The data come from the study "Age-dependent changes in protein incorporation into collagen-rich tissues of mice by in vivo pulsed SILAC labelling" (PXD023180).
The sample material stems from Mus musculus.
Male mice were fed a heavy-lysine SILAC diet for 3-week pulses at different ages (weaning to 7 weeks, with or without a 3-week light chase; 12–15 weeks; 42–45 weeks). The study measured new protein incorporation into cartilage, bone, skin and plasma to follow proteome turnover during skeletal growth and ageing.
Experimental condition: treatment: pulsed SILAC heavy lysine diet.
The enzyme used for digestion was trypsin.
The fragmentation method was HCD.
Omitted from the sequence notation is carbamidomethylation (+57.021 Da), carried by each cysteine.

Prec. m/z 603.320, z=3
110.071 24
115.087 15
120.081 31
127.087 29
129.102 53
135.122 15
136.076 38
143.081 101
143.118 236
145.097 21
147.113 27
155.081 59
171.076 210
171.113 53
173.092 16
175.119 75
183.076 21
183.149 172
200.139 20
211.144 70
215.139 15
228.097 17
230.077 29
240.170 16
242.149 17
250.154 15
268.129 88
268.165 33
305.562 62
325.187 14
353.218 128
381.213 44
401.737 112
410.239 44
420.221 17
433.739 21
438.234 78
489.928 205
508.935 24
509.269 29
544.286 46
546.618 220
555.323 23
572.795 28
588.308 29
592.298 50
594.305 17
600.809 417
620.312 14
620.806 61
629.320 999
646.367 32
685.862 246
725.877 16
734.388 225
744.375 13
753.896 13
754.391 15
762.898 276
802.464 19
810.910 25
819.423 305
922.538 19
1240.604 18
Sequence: GLP[Oxidation]GPLGP[Oxidation]P[Oxidation]GDRGPIGFR [75%]; else none of these [25%]
Measured neutral mass: 1806.938 Da
Peak annotations: [(120.081, "imm. F"), (127.087, "int. GP-CO"), (143.081, "int. P[Oxidation]G-CO"), (143.118, "a2"), (155.081, "int. GP"), (171.076, "int. P[Oxidation]G"), (171.113, "b2"), (175.119, "y1"), (183.149, "int. PL-CO"), (211.144, "int. PL"), (268.129, "int. P[Oxidation]GP"), (268.165, "int. GPL"), (325.187, "int. GPLG"), (381.213, "int. LP[Oxidation]GP"), (401.737, "y7(2+)"), (410.239, "a5"), (420.221, "b5-H2O"), (438.234, "b5"), (508.935, "y15(3+)"), (509.269, "y15(3+) iso1"), (544.286, "y10(2+)"), (546.618, "y16(3+)"), (572.795, "b12-H2O(2+)"), (592.298, "y11-NH3(2+)"), (600.809, "y11(2+)"), (620.312, "y12-H2O(2+)"), (620.806, "y12-NH3(2+)"), (629.320, "y12(2+)"), (646.367, "y6"), (685.862, "y13(2+)"), (725.877, "y14-NH3(2+)"), (734.388, "y14(2+)"), (753.896, "y15-H2O(2+)"), (754.391, "y15-NH3(2+)"), (762.898, "y15(2+)"), (802.464, "y7"), (810.910, "y16-NH3(2+)"), (819.423, "y16(2+)"), (1240.604, "y12-NH3")]